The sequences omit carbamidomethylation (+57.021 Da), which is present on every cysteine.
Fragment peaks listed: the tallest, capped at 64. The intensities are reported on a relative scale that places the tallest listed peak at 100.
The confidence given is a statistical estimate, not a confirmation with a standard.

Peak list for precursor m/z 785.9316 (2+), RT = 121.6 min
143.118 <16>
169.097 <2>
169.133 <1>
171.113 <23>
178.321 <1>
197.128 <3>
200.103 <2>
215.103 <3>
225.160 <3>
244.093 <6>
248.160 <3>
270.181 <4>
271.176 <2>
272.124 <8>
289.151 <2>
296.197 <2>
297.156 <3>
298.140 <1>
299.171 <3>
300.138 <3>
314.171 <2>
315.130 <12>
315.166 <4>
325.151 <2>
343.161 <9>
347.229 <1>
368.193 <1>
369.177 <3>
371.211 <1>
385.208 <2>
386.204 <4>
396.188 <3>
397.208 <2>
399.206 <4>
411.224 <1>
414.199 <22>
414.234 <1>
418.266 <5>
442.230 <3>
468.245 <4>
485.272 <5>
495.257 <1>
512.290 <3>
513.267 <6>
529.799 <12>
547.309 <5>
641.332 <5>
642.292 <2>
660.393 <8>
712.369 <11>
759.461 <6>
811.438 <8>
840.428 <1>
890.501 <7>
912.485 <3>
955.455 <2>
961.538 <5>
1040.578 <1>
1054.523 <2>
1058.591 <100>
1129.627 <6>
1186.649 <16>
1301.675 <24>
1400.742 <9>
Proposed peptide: AVVDGAPAMVLEAVTK
Reliability: 0.99
Modifications: none
Elemental formula: C69H119N17O22S
Mass error: +3.2 ppm
Intensity explained: 75%
Observed mass: 1569.849 Da
Assignments: 248.160 [y2+] | 347.229 [y3+] | 418.266 [y4+] | 547.309 [y5+] | 660.393 [y6+] | 759.461 [y7+] | 890.501 [y8+] | 961.538 [y9+] | 1058.591 [y10+] | 529.799 [y10++] | 1129.627 [y11+] | 1186.649 [y12+] | 1301.675 [y13+] | 1400.742 [y14+] | 171.113 [b2+] | 270.181 [b3+] | 385.208 [b4+] | 442.230 [b5+] | 513.267 [b6+] | 1040.578 [y10-H2O+] | 495.257 [b6-H2O+] | 143.118 [a2+] | 414.234 [a5+] | 485.272 [a6+] | 169.097 [AP internal] | 215.103 [VD internal] | 244.093 [DGA internal] | 272.124 [VDG internal] | 297.156 [GAPA internal] | 300.138 [PAM internal] | 314.171 [VVD internal] | 343.161 [VDGA internal] | 399.206 [PAMV internal] | 512.290 [PAMVL internal] | 641.332 [PAMVLE internal]

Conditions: Conditions of this sample: organism: Homo sapiens; method: Orbitrap Fusion Lumos, trypsin digest, EThcD. Protein digestion was performed with trypsin. Frag. method: HCD.